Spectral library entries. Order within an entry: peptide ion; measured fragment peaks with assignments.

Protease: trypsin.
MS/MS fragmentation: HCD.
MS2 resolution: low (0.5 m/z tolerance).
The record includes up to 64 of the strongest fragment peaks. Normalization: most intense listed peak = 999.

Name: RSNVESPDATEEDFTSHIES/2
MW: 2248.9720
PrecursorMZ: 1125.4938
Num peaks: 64
144.11 206
178.02 394
197.11 215
204.20 302
244.08 195 b2
251.18 337
274.12 349
307.07 263
338.00 311
365.98 209
381.16 292
390.00 199
411.28 244
439.08 245 b4-H2O
443.26 193
485.23 289 y4
512.16 276
528.10 200
569.53 306
572.25 228 y5
585.26 266
586.31 400 b5
632.14 304
642.24 205
649.89 214
655.02 204
663.29 247
673.30 492 y6 or b6
706.79 292
715.83 256 b13++
724.17 230
868.39 277 b8-NH3
885.43 967 b8
886.27 222 b8 isotope
933.95 195
938.45 432 b9-H2O
942.89 412
943.41 483
951.88 262 b17++
952.33 681
957.39 218
971.28 221
1003.91 240 y18++
1008.43 195 b18++
1033.43 275
1055.45 234
1057.39 308 b10
1072.85 309 b19++
1116.54 206 precursor-H2O++
1134.98 246
1163.46 196
1186.45 355 b11
1194.89 267
1210.44 210
1214.15 195
1241.58 239
1315.63 216 b12
1351.71 195
1430.54 999 b13
1431.34 308 b13 isotope
1431.75 198
1577.32 317
1578.68 206
1765.76 475 b16
Probability: 99%

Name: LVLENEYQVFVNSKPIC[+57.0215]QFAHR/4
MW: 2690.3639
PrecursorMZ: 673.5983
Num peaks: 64
175.07 81 y1
185.19 304 a2
186.10 41
213.12 146 b2
214.10 44
215.10 90
216.07 123
219.17 88
226.04 46
243.21 45
244.09 68
247.07 90
292.11 82
312.21 48 y2
313.10 100
330.20 59
355.08 58
357.10 61
358.07 44
373.00 48
383.18 51 y3
407.23 48
455.14 47 b4
486.23 52
514.71 88 y8++
530.26 54 y4
535.16 52
622.26 55 y10++
622.76 40
658.33 49 y5
679.28 88 y11++
679.84 62
698.41 51 b6
699.32 41
728.81 100 y12++
729.23 84
729.58 61
802.37 102
802.86 110 y13++
803.38 72
803.97 45
818.36 128 y6
843.32 42
844.44 74 b7-NH3
851.88 40 y14++
907.82 53
915.86 40
931.50 64 y7
997.47 49 y16++
1011.45 62 y8-NH3
1028.20 85
1028.50 999 y8
1029.49 400 y8 isotope
1030.50 80
1031.47 61
1156.64 62 y9
1243.41 43
1243.74 40 y10
1245.60 41
1357.69 78 y11
1358.65 55 y11 isotope
1456.69 45 y12
1603.87 45 y13
1604.82 42 y13 isotope
Probability: 99%